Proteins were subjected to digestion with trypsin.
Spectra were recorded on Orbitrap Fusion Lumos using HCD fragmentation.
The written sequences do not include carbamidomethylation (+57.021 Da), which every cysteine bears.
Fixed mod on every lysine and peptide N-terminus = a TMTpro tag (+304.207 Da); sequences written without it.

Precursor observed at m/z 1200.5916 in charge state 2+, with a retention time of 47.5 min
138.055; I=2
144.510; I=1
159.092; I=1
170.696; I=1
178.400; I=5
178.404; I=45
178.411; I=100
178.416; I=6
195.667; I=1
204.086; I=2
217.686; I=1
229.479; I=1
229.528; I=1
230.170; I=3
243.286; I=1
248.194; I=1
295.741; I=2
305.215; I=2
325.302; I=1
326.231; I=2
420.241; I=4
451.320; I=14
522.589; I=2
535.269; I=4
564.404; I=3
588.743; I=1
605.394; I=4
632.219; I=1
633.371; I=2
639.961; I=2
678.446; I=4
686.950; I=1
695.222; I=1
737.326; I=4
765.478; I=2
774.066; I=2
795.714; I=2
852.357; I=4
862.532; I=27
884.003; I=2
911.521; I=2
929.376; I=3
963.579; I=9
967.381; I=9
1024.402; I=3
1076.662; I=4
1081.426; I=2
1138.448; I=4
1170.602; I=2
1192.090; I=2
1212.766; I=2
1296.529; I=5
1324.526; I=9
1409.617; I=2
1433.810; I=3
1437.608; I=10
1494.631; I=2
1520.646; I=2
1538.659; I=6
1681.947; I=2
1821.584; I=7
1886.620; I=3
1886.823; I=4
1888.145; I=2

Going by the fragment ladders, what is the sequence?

With m/z 1200.5916 and charge 2+, the precursor has a neutral mass of 2399.169 Da.

y series, reading in from the C-terminus, initial value water plus a proton (19.018):
y1 451.320: +432.302 = K(+304.21)
y2 564.404: +113.084 = L/I
y3 678.446: +114.042 = N
y4 765.478: +87.032 = S
y5 862.532: +97.054 = P
y6 963.579: +101.047 = T
y7 1076.662: +113.083 = L/I
y(n) 1433.810: +357.148 = a stretch of undetermined residues
Difference between MH+ and the last y ion: 966.37 = a stretch of undetermined residues

With a proton (1.007) as the starting point, the b ladder from the N-terminus reads:
b1 420.241: +419.234 = D with the terminal +304.21
b2 535.269: +115.028 = D
b4 737.326: +202.057 = a gap that could be D + S
b5 852.357: +115.031 = D
b6 967.381: +115.024 = D
b7 1024.402: +57.021 = G
b8 1081.426: +57.024 = G
b9 1138.448: +57.022 = G
b10 1324.526: +186.078 = W
b11 1437.608: +113.082 = L/I
b12 1538.659: +101.051 = T

Combined: DD[202.057]DDGGGWLTPSNLK. These steps give only the mass of each gap. Mass does not tell L from I, so L stands for either.

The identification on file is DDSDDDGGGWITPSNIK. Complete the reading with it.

202.057 = SD (calculated 202.059)
Calculated mass 2399.174 Da; observed 2399.169 Da.

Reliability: 0.99
Fragment ions: 159.092 -> Imm-W, 305.215 -> whole tag, 420.241 -> b1+, 451.320 -> y1+, 535.269 -> b2+, 564.404 -> y2+, 678.446 -> y3+, 737.326 -> b4+, 765.478 -> y4+, 852.357 -> b5+, 862.532 -> y5+, 963.579 -> y6+, 967.381 -> b6+, 1024.402 -> b7+, 1076.662 -> y7+, 1081.426 -> b8+, 1138.448 -> b9+, 1192.090 -> p-NH3++, 1296.529 -> a10+, 1324.526 -> b10+, 1409.617 -> a11+, 1433.810 -> y11+, 1437.608 -> b11+, 1520.646 -> b12-H2O+, 1538.659 -> b12+